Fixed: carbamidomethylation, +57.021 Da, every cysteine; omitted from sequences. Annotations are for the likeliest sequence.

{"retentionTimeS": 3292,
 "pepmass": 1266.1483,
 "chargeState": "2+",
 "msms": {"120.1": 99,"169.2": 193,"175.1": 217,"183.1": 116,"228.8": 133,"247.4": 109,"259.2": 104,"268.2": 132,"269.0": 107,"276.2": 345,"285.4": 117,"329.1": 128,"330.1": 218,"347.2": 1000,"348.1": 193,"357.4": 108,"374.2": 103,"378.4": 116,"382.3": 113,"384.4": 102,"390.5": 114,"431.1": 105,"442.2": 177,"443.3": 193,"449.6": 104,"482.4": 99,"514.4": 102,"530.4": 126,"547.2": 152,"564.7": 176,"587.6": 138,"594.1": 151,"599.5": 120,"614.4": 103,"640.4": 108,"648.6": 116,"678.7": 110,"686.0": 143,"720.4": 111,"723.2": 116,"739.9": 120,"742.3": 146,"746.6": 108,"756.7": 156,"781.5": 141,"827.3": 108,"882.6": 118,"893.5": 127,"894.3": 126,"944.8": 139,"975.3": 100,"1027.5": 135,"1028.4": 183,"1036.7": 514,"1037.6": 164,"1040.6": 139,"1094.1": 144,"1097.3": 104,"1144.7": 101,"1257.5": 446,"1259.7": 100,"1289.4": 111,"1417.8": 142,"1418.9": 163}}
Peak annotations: y1 (175.1), y5 (547.2), y9 (944.8), y11 (1144.7), y12 (1259.7), y14 (1417.8), y20++ (1036.7), b2 (276.2), b3 (347.2), y5-NH3 (530.4), y10-NH3 (1040.6), b2-NH3 (259.2), b3-H2O (329.1), b3-NH3 (330.1), b4-H2O (442.2), b4-NH3 (443.3), p-H2O++ (1257.5), immonium F (120.1)
Interpretation: QFAIPAVNCIGTDSINAVLETAAR
Match confidence: 0.90
Calculated monoisotopic mass: 2530.2850 Da | Share of listed intensity explained: 43% | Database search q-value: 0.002 | Protein match: Fructose-bisphosphate aldolase class 2 (fbaA, P57526) | Neutral mass: 2530.282 Da

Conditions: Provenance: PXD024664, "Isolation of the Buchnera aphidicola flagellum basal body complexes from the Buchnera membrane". The sample was sourced from Buchnera aphidicola str. APS (Acyrthosiphon pisum). Protein digestion was performed with trypsin. For these measurements the instrument was Orbitrap Fusion. Expect fragment mass errors of up to 0.5 m/z.